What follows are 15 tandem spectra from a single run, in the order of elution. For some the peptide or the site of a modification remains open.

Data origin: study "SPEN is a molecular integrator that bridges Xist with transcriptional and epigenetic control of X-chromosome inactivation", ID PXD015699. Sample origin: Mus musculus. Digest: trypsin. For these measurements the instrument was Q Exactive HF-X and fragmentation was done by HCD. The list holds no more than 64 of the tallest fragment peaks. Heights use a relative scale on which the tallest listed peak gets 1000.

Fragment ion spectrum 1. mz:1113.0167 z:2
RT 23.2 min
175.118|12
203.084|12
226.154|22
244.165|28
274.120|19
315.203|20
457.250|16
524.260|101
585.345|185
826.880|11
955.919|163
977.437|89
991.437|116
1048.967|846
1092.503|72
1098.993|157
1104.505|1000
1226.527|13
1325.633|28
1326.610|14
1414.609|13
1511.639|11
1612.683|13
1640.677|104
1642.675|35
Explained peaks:
- 203.084: b2
- 226.154: y2-H2O
- 244.165: y2
- 274.120: b3
- 315.203: y3
- 585.345: y6
- 955.919: b22^2
- 991.437: b23^2
- 1104.505: precursor-NH3^2
- 1226.527: b14
- 1325.633: y13
- 1511.639: b18
- 1612.683: a19
- 1640.677: b19
Candidate: MAAAGGGGGGGRYYGGGNEGGRAPK
Confidence: high
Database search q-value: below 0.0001; Measured neutral mass: 2224.019 Da

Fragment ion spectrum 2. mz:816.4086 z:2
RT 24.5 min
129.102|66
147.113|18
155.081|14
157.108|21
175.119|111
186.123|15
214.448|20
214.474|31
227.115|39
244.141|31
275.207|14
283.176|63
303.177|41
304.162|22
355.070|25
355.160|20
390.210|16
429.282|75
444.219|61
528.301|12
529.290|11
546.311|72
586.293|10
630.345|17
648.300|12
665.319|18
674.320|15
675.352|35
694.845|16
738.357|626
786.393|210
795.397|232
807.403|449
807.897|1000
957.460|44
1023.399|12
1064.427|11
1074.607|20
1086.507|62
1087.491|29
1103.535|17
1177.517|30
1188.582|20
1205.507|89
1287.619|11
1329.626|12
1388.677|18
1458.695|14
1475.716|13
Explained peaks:
- 157.108: y1-H2O
- 175.119: y1
- 227.115: b2-NH3
- 244.141: b2
- 303.177: y2
- 444.219: b4
- 528.301: y4-H2O
- 529.290: y4-NH3
- 546.311: y4
- 586.293: b6
- 665.319: b12^2
- 675.352: y5
- 694.845: y12^2
- 786.393: y6-H2O
- 807.403: precursor-H2O^2
- 807.897: precursor-NH3^2
- 957.460: b9
- 1086.507: b10
- 1188.582: y10
- 1329.626: b12
- 1388.677: y12
Candidate: SRAEAALEEESRQR
Confidence: very high
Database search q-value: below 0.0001; Measured neutral mass: 1630.803 Da

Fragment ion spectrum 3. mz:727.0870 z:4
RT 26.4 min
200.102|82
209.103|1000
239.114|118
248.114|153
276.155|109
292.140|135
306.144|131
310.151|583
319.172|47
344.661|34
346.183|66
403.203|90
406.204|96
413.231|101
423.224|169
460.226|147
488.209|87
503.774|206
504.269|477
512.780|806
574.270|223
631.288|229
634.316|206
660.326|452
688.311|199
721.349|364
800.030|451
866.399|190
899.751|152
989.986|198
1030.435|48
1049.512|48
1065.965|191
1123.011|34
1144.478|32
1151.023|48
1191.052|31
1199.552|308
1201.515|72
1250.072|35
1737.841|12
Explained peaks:
- 209.103: b2
- 239.114: int(HT)
- 292.140: b3-H2O
- 310.151: b3
- 344.661: y10^2
- 346.183: y4
- 403.203: y5
- 460.226: y6
- 574.270: y8
- 631.288: y9
- 688.311: y10
- 800.030: y30^3
- 899.751: y33^3
- 1030.435: y16
- 1065.965: y27^2
- 1144.478: y18
- 1151.023: y29^2
- 1191.052: y30-NH3^2
- 1199.552: y30^2
- 1201.515: y19
- 1250.072: y31^2
Candidate: AHTPTPGIYMGRPTHSGGGGGGGGGGGGGGGGGGR
Confidence: high
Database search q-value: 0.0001; Measured neutral mass: 2904.319 Da

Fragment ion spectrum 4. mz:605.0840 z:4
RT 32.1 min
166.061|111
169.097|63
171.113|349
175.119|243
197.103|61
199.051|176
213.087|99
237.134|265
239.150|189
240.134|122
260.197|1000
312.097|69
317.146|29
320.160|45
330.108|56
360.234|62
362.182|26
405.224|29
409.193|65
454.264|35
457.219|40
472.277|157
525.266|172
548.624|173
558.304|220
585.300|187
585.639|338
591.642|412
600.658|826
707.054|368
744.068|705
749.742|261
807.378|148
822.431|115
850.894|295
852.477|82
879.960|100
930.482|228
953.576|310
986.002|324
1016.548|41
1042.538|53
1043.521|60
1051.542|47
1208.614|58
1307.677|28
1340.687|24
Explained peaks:
- 171.113: b2
- 260.197: y2
- 317.146: int(QST)
- 454.264: y4-H2O
- 472.277: y4
- 707.054: y18^3
- 749.742: y19^3
- 852.477: y14^2
Candidate: AVQSTINHVKEERPEKVPDLK
Confidence: high
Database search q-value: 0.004; Measured neutral mass: 2416.307 Da

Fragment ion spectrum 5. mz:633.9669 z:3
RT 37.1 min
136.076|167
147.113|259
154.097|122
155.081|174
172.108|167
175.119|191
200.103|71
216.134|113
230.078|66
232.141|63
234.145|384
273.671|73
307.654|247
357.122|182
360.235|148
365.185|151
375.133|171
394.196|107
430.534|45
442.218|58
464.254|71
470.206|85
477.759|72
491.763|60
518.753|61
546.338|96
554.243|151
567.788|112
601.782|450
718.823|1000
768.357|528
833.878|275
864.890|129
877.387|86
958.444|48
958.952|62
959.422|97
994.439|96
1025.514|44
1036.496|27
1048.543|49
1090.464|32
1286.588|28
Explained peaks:
- 136.076: Y immonium
- 147.113: y1
- 216.134: y2-H2O
- 234.145: y2
- 307.654: b5^2
- 365.185: y3
- 464.254: y4
- 554.243: b9^2
- 601.782: b10-H2O^2
- 718.823: b12^2
- 768.357: b13^2
- 833.878: b14^2
- 877.387: b15^2
- 1090.464: b9-NH3
- 1286.588: y11
Candidate: RGREDESYNISEVMSK
Confidence: high
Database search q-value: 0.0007; Measured neutral mass: 1898.879 Da

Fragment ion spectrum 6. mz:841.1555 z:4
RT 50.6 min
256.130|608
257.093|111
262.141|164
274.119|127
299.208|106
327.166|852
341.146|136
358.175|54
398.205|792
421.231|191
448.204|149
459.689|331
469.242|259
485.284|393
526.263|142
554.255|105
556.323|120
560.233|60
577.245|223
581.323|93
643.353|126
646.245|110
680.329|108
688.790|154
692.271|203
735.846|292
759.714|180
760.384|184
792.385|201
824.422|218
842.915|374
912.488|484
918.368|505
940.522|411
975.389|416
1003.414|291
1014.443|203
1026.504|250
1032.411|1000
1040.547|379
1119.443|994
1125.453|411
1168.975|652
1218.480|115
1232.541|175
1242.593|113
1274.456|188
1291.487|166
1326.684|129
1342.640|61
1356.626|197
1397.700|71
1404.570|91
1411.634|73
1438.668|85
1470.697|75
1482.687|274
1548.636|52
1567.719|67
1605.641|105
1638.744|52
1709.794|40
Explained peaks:
- 256.130: b3
- 327.166: b4
- 341.146: int(PGGE)
- 358.175: int(AASQ)
- 398.205: b5
- 421.231: y9^2
- 469.242: b6
- 485.284: y5
- 526.263: b7
- 556.323: y6
- 643.353: y7
- 824.422: y9-NH3
- 912.488: y10
- 1040.547: y11
- 1326.684: y14
- 1397.700: y15
- 1411.634: b15
- 1438.668: y31-NH3^2
- 1482.687: b16
Candidate: (+42.01)-AAAAAAGSGTPREEEAPGGEAAASQAQAPTSAPGGVR
Confidence: high
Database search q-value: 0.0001; Measured neutral mass: 3360.593 Da

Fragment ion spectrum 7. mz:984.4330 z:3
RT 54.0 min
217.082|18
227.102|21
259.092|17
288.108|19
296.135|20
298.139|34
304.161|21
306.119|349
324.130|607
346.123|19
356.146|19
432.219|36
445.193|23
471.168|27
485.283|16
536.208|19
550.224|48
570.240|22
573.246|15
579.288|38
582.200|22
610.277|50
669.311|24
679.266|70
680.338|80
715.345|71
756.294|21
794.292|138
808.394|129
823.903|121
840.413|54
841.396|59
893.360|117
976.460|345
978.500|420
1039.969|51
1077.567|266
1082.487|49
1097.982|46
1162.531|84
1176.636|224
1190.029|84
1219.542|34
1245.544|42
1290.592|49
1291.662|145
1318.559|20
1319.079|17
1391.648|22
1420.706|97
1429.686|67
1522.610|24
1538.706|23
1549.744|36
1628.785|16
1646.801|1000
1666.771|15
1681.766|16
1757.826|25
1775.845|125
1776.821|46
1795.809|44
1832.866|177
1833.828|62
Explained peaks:
- 298.139: b3-H2O
- 445.193: b4
- 573.246: b5
- 610.277: y9^2
- 715.345: y11^2
- 841.396: y13^2
- 1039.969: y17^2
- 1082.487: y8
- 1190.029: y20^2
- 1219.542: y9
- 1245.544: y21-NH3^2
- 1318.559: y22^2
- 1429.686: y11
- 1522.610: b14
- 1681.766: y13
Candidate: VSEEQGQDNPADHDPIHDQSWYLDR
Confidence: high
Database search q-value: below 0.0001; Measured neutral mass: 2950.277 Da

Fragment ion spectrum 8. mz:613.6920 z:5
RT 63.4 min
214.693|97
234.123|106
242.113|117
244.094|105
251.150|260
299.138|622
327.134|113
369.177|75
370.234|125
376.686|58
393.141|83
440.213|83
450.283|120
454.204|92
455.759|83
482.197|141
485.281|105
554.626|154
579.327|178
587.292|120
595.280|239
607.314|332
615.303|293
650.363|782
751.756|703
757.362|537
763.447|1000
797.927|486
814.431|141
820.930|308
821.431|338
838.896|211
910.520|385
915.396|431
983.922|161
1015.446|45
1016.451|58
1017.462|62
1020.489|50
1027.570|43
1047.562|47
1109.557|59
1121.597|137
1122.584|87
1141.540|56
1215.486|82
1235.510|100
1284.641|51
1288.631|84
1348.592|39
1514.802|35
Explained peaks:
- 242.113: b3-H2O
- 244.094: int(AGD)
- 299.138: b4-H2O
- 450.283: y3
- 455.759: y7^2
- 554.626: y13^3
- 579.327: y4
- 650.363: y5
- 763.447: y6
- 910.520: y7
- 1047.562: y8
- 1141.540: y19^2
Candidate: STAGDTHLGGEDFDNRMVNHFIAEFKR
Confidence: high
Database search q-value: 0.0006; Measured neutral mass: 3063.424 Da

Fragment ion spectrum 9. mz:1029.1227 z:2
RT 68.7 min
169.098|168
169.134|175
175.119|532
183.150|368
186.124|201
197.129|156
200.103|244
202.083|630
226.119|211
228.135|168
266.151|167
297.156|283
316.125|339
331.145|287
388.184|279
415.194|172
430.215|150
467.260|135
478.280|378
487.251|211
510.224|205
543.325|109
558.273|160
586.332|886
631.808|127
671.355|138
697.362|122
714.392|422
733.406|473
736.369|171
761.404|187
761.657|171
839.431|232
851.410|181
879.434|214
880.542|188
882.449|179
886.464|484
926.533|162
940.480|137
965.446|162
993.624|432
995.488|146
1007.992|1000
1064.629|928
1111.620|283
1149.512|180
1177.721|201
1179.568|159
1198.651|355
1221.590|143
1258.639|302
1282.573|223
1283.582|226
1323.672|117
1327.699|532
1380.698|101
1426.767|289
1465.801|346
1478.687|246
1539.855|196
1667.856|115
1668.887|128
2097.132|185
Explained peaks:
- 175.119: y1
- 880.542: b8
- 993.624: b9
- 1064.629: y10
- 1177.721: y11
Candidate: LQQLALGRLPPPPPPPLPR
Confidence: low
Measured neutral mass: 2056.231 Da

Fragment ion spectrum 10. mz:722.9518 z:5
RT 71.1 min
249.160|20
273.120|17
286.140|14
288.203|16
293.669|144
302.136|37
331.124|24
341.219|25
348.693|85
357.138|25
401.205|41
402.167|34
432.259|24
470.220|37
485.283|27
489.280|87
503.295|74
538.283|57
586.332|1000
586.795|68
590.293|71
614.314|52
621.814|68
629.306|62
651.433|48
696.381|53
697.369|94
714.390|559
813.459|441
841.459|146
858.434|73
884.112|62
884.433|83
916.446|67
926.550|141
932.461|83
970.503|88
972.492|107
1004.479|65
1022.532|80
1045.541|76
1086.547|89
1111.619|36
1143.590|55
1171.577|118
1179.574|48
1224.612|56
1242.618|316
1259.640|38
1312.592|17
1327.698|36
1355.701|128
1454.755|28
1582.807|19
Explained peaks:
- 401.205: b4
- 470.220: b5-H2O
- 590.293: y9^2
- 858.434: y14^2
- 884.112: y22^3
- 972.492: y16^2
- 1086.547: y18^2
- 1179.574: y9
- 1224.612: y20^2
- 1259.640: y21-NH3^2
Candidate: IDTASLGDSTDSYIEVLDGSRVHPETYEWARK
Confidence: low
Measured neutral mass: 3609.723 Da

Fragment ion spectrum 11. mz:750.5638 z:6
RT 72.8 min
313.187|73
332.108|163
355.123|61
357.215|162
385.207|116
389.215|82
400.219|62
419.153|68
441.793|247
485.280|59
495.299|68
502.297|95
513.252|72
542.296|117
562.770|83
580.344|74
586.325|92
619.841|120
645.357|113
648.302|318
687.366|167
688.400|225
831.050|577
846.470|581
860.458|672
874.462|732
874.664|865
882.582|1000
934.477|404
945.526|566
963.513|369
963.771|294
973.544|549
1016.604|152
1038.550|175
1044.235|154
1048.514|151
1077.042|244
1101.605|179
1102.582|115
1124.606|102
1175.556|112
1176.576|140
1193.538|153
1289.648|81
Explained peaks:
- 332.108: b3-H2O
- 542.296: y9-H2O^2
- 619.841: y10^2
- 645.357: y5
- 860.458: y7
- 963.513: y23^3
- 973.544: y8
- 1077.042: b20^2
- 1101.605: y9
Candidate: MSMAEVASHGKPLLSAEREQLRLELQQLNHQISQQTQLR
Confidence: low
Measured neutral mass: 4497.339 Da

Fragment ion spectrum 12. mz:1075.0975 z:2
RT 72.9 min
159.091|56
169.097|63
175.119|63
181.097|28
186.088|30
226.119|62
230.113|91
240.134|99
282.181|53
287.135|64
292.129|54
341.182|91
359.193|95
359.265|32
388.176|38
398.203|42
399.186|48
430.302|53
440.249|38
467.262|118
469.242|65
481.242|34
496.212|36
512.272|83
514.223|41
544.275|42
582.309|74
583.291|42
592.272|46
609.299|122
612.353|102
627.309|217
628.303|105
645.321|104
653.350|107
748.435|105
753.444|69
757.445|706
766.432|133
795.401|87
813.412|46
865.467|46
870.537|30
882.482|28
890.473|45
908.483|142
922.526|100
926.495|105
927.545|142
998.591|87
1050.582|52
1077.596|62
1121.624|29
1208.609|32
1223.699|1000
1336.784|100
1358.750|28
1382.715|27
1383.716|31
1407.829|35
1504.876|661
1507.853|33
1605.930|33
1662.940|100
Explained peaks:
- 169.097: int(PA)
- 186.088: int(QG)
- 226.119: int(PQ)
- 230.113: int(TQ)
- 240.134: b3-H2O
- 282.181: int(PAL)
- 287.135: int(TQG)
- 341.182: b4-H2O
- 359.193: b4
- 359.265: y3
- 399.186: int(PTEA)
- 430.302: y4
- 467.262: int(PQAGI)
- 469.242: b5-H2O
- 512.272: int(PTEAL)
- 544.275: b6
- 612.353: y12^2
- 627.309: b7-H2O
- 645.321: b7
- 757.445: y7
- 795.401: b9-H2O
- 813.412: b9
- 870.537: y8
- 908.483: b10-H2O
- 926.495: b10
- 927.545: y9
- 998.591: y10
- 1223.699: y12
- 1336.784: y13
- 1407.829: y14
- 1504.876: y15
- 1605.930: y16
- 1662.940: y17
Candidate: GSITQGTPALPQAGIPTEALVK
Confidence: very high
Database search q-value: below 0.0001; Measured neutral mass: 2148.180 Da

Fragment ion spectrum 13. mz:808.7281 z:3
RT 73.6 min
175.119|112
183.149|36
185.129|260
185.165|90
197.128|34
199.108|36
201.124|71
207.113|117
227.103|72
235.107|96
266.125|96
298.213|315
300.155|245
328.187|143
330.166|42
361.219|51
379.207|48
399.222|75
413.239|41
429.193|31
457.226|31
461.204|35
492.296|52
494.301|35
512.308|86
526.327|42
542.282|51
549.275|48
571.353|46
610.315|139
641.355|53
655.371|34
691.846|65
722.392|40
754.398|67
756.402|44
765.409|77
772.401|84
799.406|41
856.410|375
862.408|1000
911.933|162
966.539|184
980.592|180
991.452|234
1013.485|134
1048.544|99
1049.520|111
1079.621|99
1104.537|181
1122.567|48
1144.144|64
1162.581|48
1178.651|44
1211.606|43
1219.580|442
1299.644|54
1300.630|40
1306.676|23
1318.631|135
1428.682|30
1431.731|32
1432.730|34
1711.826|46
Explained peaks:
- 175.119: y1
- 300.155: b3
- 328.187: int(DLV)
- 330.166: int(LES)
- 399.222: b4
- 856.410: y13^2
- 911.933: y14-NH3^2
- 1013.485: y15^2
- 1049.520: y8
- 1162.581: y9
- 1299.644: y10
- 1428.682: y11
- 1711.826: y13
Candidate: ADLVWQPWEHLESSWEKQR
Confidence: high
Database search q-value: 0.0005; Measured neutral mass: 2423.162 Da
Probably mixed in: AILVDLEPGTMDSVR [z=2] - b2 185.129, b3 298.213, y3 361.219, b5 512.308, y8 862.408, y9 991.452, y10 1104.537, y12 1318.631

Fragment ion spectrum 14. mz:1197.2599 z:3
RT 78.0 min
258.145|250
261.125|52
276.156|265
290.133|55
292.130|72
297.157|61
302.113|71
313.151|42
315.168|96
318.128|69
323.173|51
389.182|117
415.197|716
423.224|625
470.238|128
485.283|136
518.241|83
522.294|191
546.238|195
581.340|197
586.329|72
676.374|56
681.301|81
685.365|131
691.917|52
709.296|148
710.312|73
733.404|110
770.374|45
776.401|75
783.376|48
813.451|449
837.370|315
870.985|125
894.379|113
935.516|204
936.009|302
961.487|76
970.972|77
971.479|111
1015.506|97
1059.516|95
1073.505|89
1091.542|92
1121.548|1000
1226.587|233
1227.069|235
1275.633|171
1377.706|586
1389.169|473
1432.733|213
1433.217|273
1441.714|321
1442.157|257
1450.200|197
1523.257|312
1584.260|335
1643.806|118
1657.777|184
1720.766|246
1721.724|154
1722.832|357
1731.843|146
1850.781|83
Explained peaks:
- 258.145: y2-H2O
- 276.156: y2
- 290.133: int(WM-CO)
- 292.130: int(YQ)
- 302.113: int(DW)
- 318.128: int(WM)
- 415.197: b3
- 423.224: y3
- 518.241: a4
- 522.294: y4
- 546.238: b4
- 676.374: y11^2
- 685.365: y5
- 709.296: b5
- 813.451: y6
- 837.370: b6
- 870.985: y14^2
- 894.379: b7
- 935.516: y15^2
- 1226.587: b21^2
- 1389.169: b24^2
- 1432.733: y25-NH3^2
- 1584.260: b27^2
- 1657.777: b28^2
- 1720.766: b15
Candidate: LDWMYQGPGGMVNRDEYLLGRPIDKYVFEK
Confidence: high
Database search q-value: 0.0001; Measured neutral mass: 3588.758 Da

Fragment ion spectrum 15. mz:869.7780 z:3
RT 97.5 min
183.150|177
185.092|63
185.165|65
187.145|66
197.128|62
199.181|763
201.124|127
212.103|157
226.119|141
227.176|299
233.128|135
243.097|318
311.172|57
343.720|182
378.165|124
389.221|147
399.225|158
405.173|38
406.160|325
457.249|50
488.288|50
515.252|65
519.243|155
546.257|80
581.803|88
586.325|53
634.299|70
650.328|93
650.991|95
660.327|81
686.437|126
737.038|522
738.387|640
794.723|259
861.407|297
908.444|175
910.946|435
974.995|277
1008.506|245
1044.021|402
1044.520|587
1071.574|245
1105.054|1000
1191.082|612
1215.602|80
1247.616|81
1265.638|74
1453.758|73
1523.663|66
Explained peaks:
- 199.181: a2
- 227.176: b2
- 343.720: y5^2
- 389.221: int(PYK)
- 399.225: b4
- 488.288: int(PYKV)
- 581.803: y9^2
- 650.328: b12-NH3^2
- 686.437: y5
- 861.407: y14^2
- 910.946: y15^2
- 974.995: y16^2
- 1105.054: y18^2
- 1191.082: y20^2
- 1247.616: y21^2
Candidate: IIGDPYKVQQACEMVMDILRER
Confidence: high
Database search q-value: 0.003; Measured neutral mass: 2606.312 Da